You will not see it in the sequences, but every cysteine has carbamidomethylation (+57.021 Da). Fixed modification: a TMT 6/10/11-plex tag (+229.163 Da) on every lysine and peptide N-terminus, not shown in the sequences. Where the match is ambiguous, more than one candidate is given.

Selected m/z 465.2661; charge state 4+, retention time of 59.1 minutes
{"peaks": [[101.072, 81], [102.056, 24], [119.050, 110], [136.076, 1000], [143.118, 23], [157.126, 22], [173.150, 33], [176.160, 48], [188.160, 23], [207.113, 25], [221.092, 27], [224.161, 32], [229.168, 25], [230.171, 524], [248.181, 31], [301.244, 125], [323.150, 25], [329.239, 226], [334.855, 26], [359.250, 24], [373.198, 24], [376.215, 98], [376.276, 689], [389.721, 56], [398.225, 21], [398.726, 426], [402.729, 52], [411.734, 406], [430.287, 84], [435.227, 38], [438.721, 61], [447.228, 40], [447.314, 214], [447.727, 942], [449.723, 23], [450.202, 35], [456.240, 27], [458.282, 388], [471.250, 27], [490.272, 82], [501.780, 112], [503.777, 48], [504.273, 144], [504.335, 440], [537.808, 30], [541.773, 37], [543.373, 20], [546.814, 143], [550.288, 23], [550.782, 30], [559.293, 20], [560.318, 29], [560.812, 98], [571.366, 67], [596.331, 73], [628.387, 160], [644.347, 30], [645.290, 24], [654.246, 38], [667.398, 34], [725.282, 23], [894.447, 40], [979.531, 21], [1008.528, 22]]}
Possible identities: {"VELGIDLLAYGAK with a calcium ion in place of two protons (+37.947 Da) (unlocalised)": "90%"}
Protein match: Myozenin-1 (Myoz1, Q9JK37)
Protein positions: 197-209
Protein's organism: Mus musculus
Neutral mass: 1857.035 Da
Fragment ions: 102.056 (Imm-E), 136.076 (Imm-Y), 221.092 (internal YG), 224.161 (y2^2+), 230.171 (whole tag), 301.244 (a1), 329.239 (b1), 359.250 (y1-NH3), 376.276 (y1), 430.287 (a2), 447.314 (y2), 458.282 (b2), 504.335 (y3), 543.373 (a3), 550.288 (y8-H2O^2+), 550.782 (y8-NH3^2+), 559.293 (y8^2+), 571.366 (b3), 628.387 (b4), 644.347 (y10^2+), 667.398 (y4), 894.447 (b6)

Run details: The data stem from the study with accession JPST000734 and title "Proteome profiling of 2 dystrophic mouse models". Species sampled: Mus musculus. The sample: strain: C57BL/6 background; material: tibialis anterior muscle; health: mixed: healthy and Duchenne muscular dystrophy models; time: 80 weeks of age; multiplexed genotypes: wild type, mdx, mdx52 (3 mice each); fraction: IEF fraction 40. The protease used was trypsin. MS/MS on Q Exactive, fragmentation by HCD.